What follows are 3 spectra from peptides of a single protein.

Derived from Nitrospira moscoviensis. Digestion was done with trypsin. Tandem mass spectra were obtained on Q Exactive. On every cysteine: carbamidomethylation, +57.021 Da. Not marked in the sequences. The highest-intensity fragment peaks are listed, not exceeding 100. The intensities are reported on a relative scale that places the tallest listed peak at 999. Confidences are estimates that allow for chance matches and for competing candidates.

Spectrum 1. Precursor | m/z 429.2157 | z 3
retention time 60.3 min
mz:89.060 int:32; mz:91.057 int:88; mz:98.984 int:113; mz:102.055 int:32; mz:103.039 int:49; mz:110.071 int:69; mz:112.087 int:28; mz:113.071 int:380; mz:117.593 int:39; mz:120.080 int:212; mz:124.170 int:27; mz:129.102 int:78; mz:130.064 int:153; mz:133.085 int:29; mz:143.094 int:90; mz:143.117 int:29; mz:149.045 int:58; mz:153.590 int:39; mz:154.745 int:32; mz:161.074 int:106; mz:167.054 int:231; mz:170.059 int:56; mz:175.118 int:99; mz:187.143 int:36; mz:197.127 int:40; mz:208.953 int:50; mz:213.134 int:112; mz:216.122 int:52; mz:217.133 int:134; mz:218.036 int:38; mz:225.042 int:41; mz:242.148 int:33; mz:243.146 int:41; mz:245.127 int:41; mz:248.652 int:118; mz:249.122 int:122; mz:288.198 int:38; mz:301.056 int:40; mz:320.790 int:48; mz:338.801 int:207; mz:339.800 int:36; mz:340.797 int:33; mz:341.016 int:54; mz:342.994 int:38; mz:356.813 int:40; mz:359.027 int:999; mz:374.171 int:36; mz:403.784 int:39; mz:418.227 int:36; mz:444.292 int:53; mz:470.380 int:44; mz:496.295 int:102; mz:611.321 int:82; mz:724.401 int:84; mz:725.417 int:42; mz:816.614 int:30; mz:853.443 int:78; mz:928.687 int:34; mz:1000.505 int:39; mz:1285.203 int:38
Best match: GMPFELDAHLR - 99%
Peaks accounted for: 102.055 is imm(E) | 110.071 is imm(H) | 112.087 is imm(R-NH3) | 120.080 is imm(F) | 161.074 is a_2 | 175.118 is y_1 | 213.134 is y_3^2+ | 248.652 is y_4^2+ | 288.198 is y_2 | 374.171 is int. PFE | 418.227 is y_7-H2O^2+ | 496.295 is y_4 | 611.321 is y_5 | 724.401 is y_6 | 853.443 is y_7 | 1000.505 is y_8

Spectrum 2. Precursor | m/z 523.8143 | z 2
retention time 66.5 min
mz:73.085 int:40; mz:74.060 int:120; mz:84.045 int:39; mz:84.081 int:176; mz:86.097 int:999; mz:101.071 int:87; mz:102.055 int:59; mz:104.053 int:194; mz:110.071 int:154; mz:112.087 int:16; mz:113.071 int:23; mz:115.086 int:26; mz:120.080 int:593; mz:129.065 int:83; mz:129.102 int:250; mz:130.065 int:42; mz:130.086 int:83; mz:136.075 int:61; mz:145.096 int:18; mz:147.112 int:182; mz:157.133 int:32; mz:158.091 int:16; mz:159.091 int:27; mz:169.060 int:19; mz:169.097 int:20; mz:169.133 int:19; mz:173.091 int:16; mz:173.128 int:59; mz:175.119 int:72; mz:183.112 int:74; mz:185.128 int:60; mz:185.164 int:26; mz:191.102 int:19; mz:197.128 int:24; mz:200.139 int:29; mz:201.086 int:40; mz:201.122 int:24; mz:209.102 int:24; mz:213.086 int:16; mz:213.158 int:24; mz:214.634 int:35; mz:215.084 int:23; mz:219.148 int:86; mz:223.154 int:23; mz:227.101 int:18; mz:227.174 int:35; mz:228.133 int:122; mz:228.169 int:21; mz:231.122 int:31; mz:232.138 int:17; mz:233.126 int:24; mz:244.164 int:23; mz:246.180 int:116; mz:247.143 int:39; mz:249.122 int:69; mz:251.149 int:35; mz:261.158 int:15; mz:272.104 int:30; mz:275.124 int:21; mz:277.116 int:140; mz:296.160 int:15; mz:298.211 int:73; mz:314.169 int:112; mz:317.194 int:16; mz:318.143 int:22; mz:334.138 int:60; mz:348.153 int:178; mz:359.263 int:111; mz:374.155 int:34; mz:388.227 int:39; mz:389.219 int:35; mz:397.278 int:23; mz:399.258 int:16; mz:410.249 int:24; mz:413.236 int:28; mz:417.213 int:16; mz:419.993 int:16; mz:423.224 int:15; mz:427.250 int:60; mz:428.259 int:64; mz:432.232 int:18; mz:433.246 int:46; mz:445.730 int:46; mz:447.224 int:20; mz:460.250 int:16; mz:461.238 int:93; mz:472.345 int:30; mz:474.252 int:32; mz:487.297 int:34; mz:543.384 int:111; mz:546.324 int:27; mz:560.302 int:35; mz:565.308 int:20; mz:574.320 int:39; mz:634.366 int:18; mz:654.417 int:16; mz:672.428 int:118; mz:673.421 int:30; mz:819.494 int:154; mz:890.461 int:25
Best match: AGVFEAILVK - 99%
Peaks accounted for: 84.045 is imm(E-H2O) | 84.081 is imm(K-NH3) | 86.097 is imm(L/I) | 101.071 is a_2 | 102.055 is imm(E) | 120.080 is imm(F) | 129.065 is b_2 | 129.102 is y_1-H2O | 130.086 is y_1-NH3 | 147.112 is y_1 | 157.133 is int. AI-CO | 173.091 is int. EA-CO | 185.128 is int. AI | 185.164 is int. LV-CO | 200.139 is a_3 | 201.086 is int. EA | 213.158 is int. LV | 219.148 is int. VF-CO | 227.174 is int. IL | 228.133 is b_3 | 228.169 is y_2-H2O | 246.180 is y_2 | 247.143 is int. VF | 249.122 is int. FE-CO | 277.116 is int. FE | 296.160 is int. EAI-H2O | 298.211 is int. AIL | 314.169 is int. EAI | 348.153 is int. FEA | 359.263 is y_3 | 397.278 is int. AILV | 410.249 is y_7^2+ | 427.250 is int. EAIL | 447.224 is int. VFEA | 461.238 is int. FEAI | 472.345 is y_4 | 543.384 is y_5 | 654.417 is y_6-H2O | 672.428 is y_6 | 819.494 is y_7
Probably mixed in: HLLKDVDLFVAAAR [z=3] - 175.119 is y_1 | 251.149 is b_2 | 317.194 is y_3 | 388.227 is y_4 | 487.297 is y_5 | 634.366 is y_6

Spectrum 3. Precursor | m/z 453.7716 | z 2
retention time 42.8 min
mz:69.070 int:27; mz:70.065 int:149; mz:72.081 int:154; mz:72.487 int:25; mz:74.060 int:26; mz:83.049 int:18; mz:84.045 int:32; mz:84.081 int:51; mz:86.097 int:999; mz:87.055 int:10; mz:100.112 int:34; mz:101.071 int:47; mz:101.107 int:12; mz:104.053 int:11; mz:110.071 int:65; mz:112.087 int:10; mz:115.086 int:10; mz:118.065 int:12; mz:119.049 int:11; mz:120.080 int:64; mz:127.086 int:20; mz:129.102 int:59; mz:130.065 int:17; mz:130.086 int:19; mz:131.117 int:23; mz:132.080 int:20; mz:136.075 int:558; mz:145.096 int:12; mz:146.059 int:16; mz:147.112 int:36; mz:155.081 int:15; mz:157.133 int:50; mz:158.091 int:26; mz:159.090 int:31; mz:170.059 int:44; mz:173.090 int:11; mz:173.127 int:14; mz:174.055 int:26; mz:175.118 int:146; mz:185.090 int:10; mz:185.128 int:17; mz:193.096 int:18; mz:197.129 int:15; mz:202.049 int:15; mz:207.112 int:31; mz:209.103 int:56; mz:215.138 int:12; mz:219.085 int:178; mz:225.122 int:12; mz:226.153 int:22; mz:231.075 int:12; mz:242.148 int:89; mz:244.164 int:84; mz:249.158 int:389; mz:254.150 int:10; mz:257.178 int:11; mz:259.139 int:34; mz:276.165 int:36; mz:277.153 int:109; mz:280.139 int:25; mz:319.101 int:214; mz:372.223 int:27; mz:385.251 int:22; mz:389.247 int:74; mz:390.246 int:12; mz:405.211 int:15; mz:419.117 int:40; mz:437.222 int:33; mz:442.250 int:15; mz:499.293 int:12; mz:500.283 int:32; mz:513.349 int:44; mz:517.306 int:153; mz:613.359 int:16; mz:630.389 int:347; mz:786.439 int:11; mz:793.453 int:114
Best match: IYLQITR - 99%
Peaks accounted for: 74.060 is imm(T) | 84.045 is imm(Q-NH3) | 86.097 is imm(L/I) | 101.071 is imm(Q) | 112.087 is imm(R-NH3) | 136.075 is imm(Y) | 158.091 is y_1-NH3 | 175.118 is y_1 | 197.129 is int. IT-H2O | 215.138 is int. IT | 242.148 is int. LQ | 249.158 is a_2 | 259.139 is y_2-NH3 | 276.165 is y_2 | 277.153 is b_2 | 372.223 is b_3-H2O | 389.247 is y_3 | 405.211 is int. YLQ | 499.293 is y_4-H2O | 500.283 is b_4-H2O | 517.306 is y_4 | 630.389 is y_5 | 793.453 is y_6

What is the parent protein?
D-alanine aminotransferase (dat, A0A0K2GIU1).

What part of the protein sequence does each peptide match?
GMPFELDAHLR (50-60), IYLQITR (98-104), AGVFEAILVK (173-182).

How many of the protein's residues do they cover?
Coverage 10% (28/288 residues).